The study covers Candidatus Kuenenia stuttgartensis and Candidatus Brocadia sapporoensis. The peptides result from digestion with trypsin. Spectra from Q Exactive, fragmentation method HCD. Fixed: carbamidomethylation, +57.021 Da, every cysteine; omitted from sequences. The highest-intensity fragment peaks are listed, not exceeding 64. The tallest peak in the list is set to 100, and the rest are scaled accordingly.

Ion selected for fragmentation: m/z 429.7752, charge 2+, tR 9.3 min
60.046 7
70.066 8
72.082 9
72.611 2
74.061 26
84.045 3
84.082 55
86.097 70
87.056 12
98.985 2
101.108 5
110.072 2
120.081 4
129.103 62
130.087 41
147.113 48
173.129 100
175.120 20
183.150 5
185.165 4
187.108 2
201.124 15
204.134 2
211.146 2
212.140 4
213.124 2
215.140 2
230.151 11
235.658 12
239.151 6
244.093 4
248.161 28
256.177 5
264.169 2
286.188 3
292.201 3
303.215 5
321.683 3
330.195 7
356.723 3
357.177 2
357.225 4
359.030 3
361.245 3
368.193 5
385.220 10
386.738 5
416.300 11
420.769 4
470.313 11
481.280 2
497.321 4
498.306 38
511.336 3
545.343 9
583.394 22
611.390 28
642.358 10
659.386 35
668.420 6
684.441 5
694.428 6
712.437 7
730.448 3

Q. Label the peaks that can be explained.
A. 147.113 = y1 +K, 248.161 = y2 +T, 361.245 = y3 +I, 256.177 = b2 +VR, 385.220 = b3 +E, 498.306 = b4 +I, 611.390 = b5 +I, 712.437 = b6 +T, 356.723 = b6++, 129.103 = y1-H2O, 130.087 = y1-NH3, 230.151 = y2-H2O, 239.151 = b2-NH3, 368.193 = b3-NH3, 481.280 = b4-NH3, 694.428 = b6-H2O, 357.225 = a3, 470.313 = a4, 583.394 = a5, 684.441 = a6, 420.769 = precursor-H2O++, 72.082 = immonium V, 74.061 = immonium T, 84.045 = immonium E-H2O, 84.082 = immonium K-NH3, 86.097 = immonium L/I, 101.108 = immonium K

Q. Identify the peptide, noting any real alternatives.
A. VREIITK 0.95

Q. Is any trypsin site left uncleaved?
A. The missed-cleavage count is 1, with no cut after R2.

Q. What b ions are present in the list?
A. b2, b3, b4, b5 and b6.

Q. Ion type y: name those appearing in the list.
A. y1, y2 and y3.